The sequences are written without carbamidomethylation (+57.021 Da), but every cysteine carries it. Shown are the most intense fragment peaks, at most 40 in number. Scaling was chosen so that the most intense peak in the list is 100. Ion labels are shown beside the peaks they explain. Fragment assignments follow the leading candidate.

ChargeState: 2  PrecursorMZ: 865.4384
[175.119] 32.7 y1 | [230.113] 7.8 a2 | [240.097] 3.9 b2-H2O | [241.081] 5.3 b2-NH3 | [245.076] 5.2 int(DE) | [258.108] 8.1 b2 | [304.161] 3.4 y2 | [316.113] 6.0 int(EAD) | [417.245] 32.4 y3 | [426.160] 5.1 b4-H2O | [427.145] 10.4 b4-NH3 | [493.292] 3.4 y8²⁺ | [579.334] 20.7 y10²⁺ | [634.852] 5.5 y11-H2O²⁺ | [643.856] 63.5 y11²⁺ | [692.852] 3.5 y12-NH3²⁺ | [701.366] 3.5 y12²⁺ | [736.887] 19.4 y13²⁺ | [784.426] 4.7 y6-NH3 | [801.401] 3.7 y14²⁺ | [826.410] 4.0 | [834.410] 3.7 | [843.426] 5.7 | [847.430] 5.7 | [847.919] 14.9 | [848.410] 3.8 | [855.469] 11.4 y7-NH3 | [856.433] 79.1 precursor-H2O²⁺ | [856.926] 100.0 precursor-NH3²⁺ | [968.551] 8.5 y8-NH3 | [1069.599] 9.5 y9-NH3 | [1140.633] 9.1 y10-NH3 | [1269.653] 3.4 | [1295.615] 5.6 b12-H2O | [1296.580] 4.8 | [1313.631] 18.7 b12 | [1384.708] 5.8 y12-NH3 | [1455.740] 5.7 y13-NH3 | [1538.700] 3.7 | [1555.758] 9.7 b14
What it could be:
* QEADEATLARLDLER	99%
Mods: none
Theoretical neutral mass: 1728.8642 Da
Precursor error: -1.2 ppm
Protein match: Glial fibrillary acidic protein (GFAP, P14136)
Protein positions: 174-188
Observed mass: 1728.862 Da
Order taken from the database: A6-T7, L8-D12

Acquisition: Origin (species): Homo sapiens. Recorded for this sample: clinical group: histologically normal; time: adult; material: spinal cord; extract: basic reversed-phase peptide fractionation; method: basic reversed-phase fractionation, LTQ Orbitrap Elite; fraction: 22. The peptides result from digestion with trypsin. Fragmented using HCD.